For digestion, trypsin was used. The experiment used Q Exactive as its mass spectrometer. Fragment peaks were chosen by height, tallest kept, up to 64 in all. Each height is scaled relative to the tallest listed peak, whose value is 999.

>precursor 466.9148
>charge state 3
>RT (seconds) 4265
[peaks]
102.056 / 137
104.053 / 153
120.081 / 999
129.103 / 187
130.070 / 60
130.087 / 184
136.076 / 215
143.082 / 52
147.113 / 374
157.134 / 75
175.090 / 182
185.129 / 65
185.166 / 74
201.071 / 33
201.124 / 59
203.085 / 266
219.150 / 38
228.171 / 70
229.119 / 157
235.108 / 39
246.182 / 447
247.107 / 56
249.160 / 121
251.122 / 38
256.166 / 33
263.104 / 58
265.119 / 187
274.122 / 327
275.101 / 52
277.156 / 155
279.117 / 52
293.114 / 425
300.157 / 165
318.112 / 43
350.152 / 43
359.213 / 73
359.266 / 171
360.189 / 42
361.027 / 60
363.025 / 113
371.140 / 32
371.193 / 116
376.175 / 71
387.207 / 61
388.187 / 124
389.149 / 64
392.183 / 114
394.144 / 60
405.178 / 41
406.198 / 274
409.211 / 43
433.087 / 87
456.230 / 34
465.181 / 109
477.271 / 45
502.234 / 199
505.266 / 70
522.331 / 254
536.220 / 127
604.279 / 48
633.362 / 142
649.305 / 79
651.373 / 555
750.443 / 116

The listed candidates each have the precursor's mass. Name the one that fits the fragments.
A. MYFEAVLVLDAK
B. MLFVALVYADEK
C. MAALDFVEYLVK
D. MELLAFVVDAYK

Result: C, MAALDFVEYLVK. b and y ions with a match: 1 for A, 1 for B, 11 for C and 1 for D.

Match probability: 0.99
Explained peaks:
120.081 → immonium F
651.373 → y5
246.182 → y2
293.114 → EY internal
147.113 → y1
274.122 → b3
406.198 → EYL internal
203.085 → b2
522.331 → y4
136.076 → immonium Y
502.234 → b5
265.119 → EY-CO internal
129.103 → y1-H2O
130.087 → y1-NH3
175.090 → a2
359.266 → y3
300.157 → ALD internal
229.119 → LD internal
277.156 → YL internal
104.053 → immonium M
633.362 → y5-H2O
102.056 → immonium E
388.187 → EYL-H2O internal
249.160 → YL-CO internal
750.443 → y6
371.193 → AALD internal
392.183 → VEY internal
649.305 → b6
157.134 → AL-CO internal
359.213 → a4
505.266 → VEYL internal
228.171 → y2-H2O
185.129 → AL internal
387.207 → b4
201.124 → LD-CO internal
263.104 → DF internal
275.101 → EY-H2O internal
143.082 → AA internal
235.108 → DF-CO internal
256.166 → AAL internal